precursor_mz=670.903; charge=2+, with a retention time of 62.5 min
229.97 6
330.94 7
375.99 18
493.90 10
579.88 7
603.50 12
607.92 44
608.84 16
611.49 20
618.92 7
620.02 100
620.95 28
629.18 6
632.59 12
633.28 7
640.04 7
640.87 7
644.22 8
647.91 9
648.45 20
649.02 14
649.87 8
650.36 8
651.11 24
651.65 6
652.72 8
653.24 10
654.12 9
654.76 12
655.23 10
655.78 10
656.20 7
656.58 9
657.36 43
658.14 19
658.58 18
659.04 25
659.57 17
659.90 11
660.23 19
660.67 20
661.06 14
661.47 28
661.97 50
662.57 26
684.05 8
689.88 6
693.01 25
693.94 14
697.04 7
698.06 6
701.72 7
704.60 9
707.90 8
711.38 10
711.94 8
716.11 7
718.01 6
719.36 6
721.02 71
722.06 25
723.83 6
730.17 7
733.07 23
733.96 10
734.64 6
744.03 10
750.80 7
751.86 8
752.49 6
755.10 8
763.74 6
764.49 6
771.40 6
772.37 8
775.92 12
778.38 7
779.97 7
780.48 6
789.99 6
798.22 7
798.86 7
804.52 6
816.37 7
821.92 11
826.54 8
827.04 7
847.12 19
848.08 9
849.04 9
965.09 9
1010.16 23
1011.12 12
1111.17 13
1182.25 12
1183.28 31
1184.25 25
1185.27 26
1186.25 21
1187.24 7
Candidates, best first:
#1 [TMT6plex]-TYNLPFK[TMT6plex] [good]
Modified residues: a TMT 6/10/11-plex tag on the N-terminus and a TMT 6/10/11-plex tag on K7 | Chemical formula: C59[13C]8H103N11[15N]2O15 | Monoisotopic mass: 1339.7906 Da | Matched intensity: 34% | Backbone bonds with an ion: 5 of 6 | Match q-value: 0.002 | From protein: Noelin-3 (OLFM3, Q96PB7) | Protein positions: 283-289 | Order not shown by the fragments: P5-F6
Assignments: {"375.99": "y1", "620.02": "y3", "733.07": "y4", "847.12": "y5", "1010.16": "y6", "330.94": "b1", "493.90": "b2", "607.92": "b3", "721.02": "b4", "965.09": "b6", "716.11": "y4-NH3", "579.88": "a3", "661.97": "parent-H2O 2+", "608.84": "b3 isotope", "620.95": "y3 isotope", "722.06": "b4 isotope", "733.96": "y4 isotope", "848.08": "y5 isotope", "1011.12": "y6 isotope"}

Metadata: Sample species: Homo sapiens. Lens capsule and aqueous humor from cataract surgery patients with exfoliation syndrome or exfoliation glaucoma were compared with cataract controls using TMT proteomics. The aim was to define the composition of exfoliation material and find biomarkers. Sample conditions: material: lens capsule; fraction: 35% acetonitrile elution step. Cleavage enzyme: trypsin. Fragment spectra were generated by CID and measured on Orbitrap Fusion. Expect fragment mass errors of up to 0.5 m/z.